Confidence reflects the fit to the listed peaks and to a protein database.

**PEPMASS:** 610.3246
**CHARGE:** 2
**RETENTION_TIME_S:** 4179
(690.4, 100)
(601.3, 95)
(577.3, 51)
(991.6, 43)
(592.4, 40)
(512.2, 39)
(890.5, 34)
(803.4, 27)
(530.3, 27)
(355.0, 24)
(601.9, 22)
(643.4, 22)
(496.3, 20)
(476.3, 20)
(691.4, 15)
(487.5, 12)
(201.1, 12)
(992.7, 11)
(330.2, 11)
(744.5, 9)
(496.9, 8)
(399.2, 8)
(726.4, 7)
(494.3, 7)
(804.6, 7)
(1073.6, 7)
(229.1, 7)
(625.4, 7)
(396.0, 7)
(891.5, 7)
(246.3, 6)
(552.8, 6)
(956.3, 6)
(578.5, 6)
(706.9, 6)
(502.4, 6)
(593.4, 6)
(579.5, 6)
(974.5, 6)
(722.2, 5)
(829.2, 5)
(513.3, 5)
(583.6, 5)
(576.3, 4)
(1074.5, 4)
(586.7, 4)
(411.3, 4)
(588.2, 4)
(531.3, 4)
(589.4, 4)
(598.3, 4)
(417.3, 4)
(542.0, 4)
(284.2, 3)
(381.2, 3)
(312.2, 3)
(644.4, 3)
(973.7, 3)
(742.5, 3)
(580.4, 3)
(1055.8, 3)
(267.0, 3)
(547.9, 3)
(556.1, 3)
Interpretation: DLTSLITDDVK
Confidence: 0.99
Other contenders: -
Chemical formula: C52H90N12O21
Monoisotopic mass: 1218.6343 Da
Precursor mass error: +0.2 ppm
Explained intensity: 76%
Bonds covered: 9 of 10
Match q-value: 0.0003
Measured neutral mass: 1218.635 Da
Labelled peaks:
201.1	a2
229.1	b2
246.3	y2
312.2	b3-H2O
330.2	b3
399.2	b4-H2O
417.3	b4
476.3	y4
487.5	y9-H2O++
496.3	y9++
502.4	a5
512.2	b5-H2O
513.3	b5-H2O iso1
530.3	b5
531.3	b5 iso1
552.8	y10++
577.3	y5
578.5	y5 iso1
601.3	parent-H2O++
625.4	b6-H2O
643.4	b6
644.4	b6 iso1
690.4	y6
691.4	y6 iso1
726.4	b7-H2O
744.5	b7
803.4	y7
804.6	y7 iso1
890.5	y8
891.5	y8 iso1
991.6	y9
992.7	y9 iso1
1073.6	b10
1074.5	b10 iso1

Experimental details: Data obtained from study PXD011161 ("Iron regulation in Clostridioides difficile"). The sample was obtained from Clostridioides difficile 050-P50-2011. Cells lysed by sonication in urea/thiourea/CHAPS buffer, acetone precipitation, SDS-PAGE with lanes cut into 10 slices, in-gel trypsin digestion; nanoLC (self-packed C18, 80 min acetic acid/acetonitrile gradient) on an Orbitrap Elite. The sample: material: cells (cytoplasmic proteome); genotype: wild type; treatment: high iron; dose: 15 µM iron; time: exponential growth phase; medium: Clostridium difficile minimal medium (CDMM). Proteins were proteolysed with trypsin. The mass spectrometer used was LTQ Orbitrap Elite, with CID as the fragmentation method. The fragment scans are low resolution (about ±0.5 m/z).